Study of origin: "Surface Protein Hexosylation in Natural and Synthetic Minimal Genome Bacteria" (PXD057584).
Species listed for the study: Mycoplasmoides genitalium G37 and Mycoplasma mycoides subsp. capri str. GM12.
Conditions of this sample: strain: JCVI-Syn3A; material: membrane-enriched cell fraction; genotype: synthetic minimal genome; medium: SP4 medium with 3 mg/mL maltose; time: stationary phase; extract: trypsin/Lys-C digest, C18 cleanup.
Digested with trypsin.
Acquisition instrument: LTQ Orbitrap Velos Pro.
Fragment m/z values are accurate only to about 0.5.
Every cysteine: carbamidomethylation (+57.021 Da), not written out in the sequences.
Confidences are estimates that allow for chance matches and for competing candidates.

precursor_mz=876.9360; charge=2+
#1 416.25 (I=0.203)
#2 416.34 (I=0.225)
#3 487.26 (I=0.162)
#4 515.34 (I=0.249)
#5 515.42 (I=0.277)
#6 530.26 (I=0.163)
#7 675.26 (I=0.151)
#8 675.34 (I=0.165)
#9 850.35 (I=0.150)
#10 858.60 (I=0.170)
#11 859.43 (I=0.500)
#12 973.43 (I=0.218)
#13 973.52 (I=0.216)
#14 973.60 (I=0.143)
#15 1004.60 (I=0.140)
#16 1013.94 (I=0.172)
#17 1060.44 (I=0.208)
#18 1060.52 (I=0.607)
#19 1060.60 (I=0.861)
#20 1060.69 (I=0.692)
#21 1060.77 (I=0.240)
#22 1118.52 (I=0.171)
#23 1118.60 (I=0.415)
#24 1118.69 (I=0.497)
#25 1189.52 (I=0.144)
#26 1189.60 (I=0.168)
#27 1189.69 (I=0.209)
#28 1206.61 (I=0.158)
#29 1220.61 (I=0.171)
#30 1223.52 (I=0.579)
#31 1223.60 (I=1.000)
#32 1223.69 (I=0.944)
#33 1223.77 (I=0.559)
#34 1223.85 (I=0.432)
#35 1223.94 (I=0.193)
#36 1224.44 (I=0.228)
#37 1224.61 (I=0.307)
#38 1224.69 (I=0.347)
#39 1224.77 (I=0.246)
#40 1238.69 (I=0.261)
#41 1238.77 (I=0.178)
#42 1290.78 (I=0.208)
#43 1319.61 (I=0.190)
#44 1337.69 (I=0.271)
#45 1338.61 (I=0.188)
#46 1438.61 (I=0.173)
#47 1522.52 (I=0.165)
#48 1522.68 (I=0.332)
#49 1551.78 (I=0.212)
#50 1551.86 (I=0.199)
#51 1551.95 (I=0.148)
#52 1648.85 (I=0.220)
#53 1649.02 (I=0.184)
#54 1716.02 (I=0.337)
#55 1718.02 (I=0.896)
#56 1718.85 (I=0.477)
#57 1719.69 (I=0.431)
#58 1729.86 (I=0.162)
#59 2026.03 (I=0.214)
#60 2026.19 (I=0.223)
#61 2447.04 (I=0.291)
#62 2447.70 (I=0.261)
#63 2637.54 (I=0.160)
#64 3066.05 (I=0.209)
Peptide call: IDTSIYSDDEVVQLR
Estimated confidence: 90%
Could also be: n/a
Formula: C75H121N19O29; Monoisotopic mass: 1751.8578 Da; Mass error: -0.2 ppm; Share of listed intensity explained: 23%; Bonds covered: 6 of 14; Residues the ladder does not order: I1-I5, D9-V11, Q13-R15
Labelled peaks: y3+ at 416.34, y8++ at 487.26, y4+ at 515.42, b5+ at 530.26, b6-H2O+ at 675.34, y7+ at 858.60, y8+ at 973.43, y9+ at 1060.60, y10-NH3+ at 1206.61, b11-H2O+ at 1220.61, y10+ at 1223.60, b11+ at 1238.69, b12-H2O+ or y11-NH3+ at 1319.61, b12+ at 1337.69, b12+ isotope at 1338.61